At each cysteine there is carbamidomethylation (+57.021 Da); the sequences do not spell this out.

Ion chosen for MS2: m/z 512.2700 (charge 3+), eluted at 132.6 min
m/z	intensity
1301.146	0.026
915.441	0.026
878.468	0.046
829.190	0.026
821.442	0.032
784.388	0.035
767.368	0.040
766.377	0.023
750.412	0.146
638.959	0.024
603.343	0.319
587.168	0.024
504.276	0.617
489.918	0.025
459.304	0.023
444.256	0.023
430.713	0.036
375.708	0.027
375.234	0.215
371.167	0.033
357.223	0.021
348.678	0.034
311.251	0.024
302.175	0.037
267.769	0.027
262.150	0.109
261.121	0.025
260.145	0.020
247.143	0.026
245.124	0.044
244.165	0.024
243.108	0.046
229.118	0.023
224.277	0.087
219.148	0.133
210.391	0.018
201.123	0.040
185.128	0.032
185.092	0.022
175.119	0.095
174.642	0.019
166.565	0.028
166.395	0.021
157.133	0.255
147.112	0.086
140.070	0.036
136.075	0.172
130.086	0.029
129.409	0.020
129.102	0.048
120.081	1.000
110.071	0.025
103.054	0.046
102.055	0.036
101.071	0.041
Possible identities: {"AINQQTGAFVEISR at M+1": "90%"}
Bond coverage: 9 of 13 | Neutral mass: 1533.788 Da (M+1 peak) | Order not shown by the fragments: A1-I2, N3-T6
Fragment ions: 120.081 imm. F; 504.276 y4; 603.343 y5; 157.133 a2; 375.234 y3; 750.412 y6; 219.148 internal-FV-CO; 262.150 y2; 175.119 y1; 878.468 y8; 243.108 internal-NQ; 245.124 y2-NH3; 101.071 imm. Q; 201.123 internal-IS; 767.368 b8-NH3; 302.175 y5^2+; 102.055 imm. E; 784.388 b8; 371.167 internal-NQQ; 185.128 b2; 821.442 y7; 375.708 y6^2+; 247.143 internal-FV; 766.377 b8-H2O; 229.118 internal-VE; 357.223 y3-H2O

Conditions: Taxon: Homo sapiens. Conditions of this sample: strain: K562; material: nuclei; treatment: UV crosslinking; dose: 0.4 J/cm2 UVC; extract: serial poly(A) RNA interactome capture; method: nanoLC-MS/MS Q Exactive Plus, data-dependent; fraction: strong anion exchange pH 6. Digestion enzyme: trypsin. Acquired with HCD fragmentation.